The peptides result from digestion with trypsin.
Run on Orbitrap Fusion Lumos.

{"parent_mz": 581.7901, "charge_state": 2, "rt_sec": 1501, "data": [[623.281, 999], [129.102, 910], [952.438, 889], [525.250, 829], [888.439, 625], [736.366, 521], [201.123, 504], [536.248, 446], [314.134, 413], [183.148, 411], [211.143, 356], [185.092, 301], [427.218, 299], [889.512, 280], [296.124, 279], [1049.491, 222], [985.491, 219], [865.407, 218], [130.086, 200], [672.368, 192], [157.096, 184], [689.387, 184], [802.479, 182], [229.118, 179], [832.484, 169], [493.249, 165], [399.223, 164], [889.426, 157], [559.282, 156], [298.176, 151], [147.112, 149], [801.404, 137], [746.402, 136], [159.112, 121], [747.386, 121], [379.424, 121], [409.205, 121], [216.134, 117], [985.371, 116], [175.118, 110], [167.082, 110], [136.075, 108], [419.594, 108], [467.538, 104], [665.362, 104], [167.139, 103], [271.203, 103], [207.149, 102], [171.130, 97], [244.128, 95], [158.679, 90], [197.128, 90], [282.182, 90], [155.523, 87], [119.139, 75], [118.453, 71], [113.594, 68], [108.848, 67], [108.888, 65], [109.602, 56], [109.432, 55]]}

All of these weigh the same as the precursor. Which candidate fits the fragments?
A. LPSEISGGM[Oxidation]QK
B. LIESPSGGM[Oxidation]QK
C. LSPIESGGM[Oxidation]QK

A fits best. Matches (b and y ions) = 11 for A, 5 for B and 8 for C.

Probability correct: 0.99
Peak labels: 147.11 y1, 536.25 y5, 623.28 y6, 736.37 y7, 865.41 y8, 952.44 y9, 1049.49 y10, 525.25 y10^2, 211.14 b2, 298.18 b3, 427.22 b4, 129.10 y1-18, 130.09 y1-17, 559.28 y6-64, 672.37 y7-64, 801.40 y8-64, 888.44 y9-64, 985.49 y10-64, 493.25 y10-64^2, 409.21 b4-18, 183.15 a2, 399.22 a4, 157.10 int. PS-28, 167.08 int. PS-18, 185.09 int. PS, 201.12 int. IS, 296.12 int. PSE-18, 314.13 int. PSE